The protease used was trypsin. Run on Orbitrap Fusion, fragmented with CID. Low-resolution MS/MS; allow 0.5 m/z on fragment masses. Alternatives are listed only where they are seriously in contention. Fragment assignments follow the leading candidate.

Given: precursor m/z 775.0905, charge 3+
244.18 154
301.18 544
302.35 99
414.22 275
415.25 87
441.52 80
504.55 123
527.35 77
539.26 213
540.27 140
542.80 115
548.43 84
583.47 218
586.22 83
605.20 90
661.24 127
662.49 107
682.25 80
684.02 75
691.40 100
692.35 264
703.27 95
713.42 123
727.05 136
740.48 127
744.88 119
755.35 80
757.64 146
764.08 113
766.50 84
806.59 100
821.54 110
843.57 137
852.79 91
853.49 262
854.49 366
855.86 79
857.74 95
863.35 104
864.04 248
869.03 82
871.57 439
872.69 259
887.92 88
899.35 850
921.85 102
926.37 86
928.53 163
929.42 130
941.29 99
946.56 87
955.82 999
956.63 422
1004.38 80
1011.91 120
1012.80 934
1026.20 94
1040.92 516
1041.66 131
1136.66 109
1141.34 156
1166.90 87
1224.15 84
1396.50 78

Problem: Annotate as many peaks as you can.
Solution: 244.18 -> y2 +PQ; 301.18 -> y3 +G; 414.22 -> y4 +L; 527.35 -> y5 +I; 713.42 -> y7 +DA; 871.57 -> b6; 928.53 -> b7 +G; 863.35 -> b15++; 899.35 -> b16++ +A; 955.82 -> b17++ +I; 1040.92 -> b19++ +LG; 853.49 -> b6-H2O; 583.47 -> b10-H2O++; 946.56 -> b17-H2O++; 843.57 -> a6; 740.48 -> b5-H2O or b13-H2O++; 854.49 -> b15-H2O++ or b6-NH3; 415.25 -> y4 iso1; 872.69 -> b6 iso1

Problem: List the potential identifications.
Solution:
1. (+229.16)-FNIGPIGPSAQADLDAILGPQ | 0.99

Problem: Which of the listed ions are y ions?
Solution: y2, y3, y4, y5 and y7.

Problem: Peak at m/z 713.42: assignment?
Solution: For m/z 713.42, the assignment is y7: the last 7 residues (DAILGPQ), charge 1+.

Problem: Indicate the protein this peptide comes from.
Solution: Hydroxylamine reductase (PAPYR_368, A0ABQ8UW65), residues 527 to 547 (not unique: other genes encoding it, 1).